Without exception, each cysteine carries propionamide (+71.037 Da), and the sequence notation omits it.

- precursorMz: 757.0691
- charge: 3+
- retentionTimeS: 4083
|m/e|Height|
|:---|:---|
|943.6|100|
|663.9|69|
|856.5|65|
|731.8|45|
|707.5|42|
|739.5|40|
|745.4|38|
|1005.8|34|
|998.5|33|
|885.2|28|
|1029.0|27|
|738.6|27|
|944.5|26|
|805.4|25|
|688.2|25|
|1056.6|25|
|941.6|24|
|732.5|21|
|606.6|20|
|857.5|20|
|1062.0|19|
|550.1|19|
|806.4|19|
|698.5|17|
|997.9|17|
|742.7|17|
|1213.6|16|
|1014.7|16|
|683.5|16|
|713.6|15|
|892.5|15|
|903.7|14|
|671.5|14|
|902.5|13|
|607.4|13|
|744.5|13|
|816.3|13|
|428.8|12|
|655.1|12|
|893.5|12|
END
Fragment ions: 943.6 = y8, 663.9 = b13²⁺, 856.5 = y7, 707.5 = b14²⁺, 998.5 = b10, 885.2 = b17²⁺, 944.5 = y8 iso1, 1056.6 = y9, 941.6 = b18²⁺, 857.5 = y7 iso1, 1062.0 = b20²⁺, 698.5 = b14-H2O²⁺, 997.9 = b19²⁺, 742.7 = y13²⁺, 1213.6 = b12, 1014.7 = y19²⁺, 671.5 = b7, 428.8 = y7²⁺
Ranked matches:
1) LQSGADVDVITNLSPEELIQK: 90%
Error: +0.2 ppm
Precursor neutral mass: 2268.185 Da
Residues the ladder does not order: L1-Q2, S3-V7, V9-I10, T11-N12, P15-E17

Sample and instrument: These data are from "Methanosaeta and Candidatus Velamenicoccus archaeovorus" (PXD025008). Sample conditions: run type: fraction series; organism: Methanosaeta and Candidatus Velamenicoccus archaeovorus (enrichment culture); material: cells; medium: methanogenic medium with limonene as carbon source; fraction: gel slice 02. Digestion: trypsin. For these measurements the instrument was LTQ Orbitrap Velos and fragmentation was done by CID. Fragment tolerance: 0.5 m/z.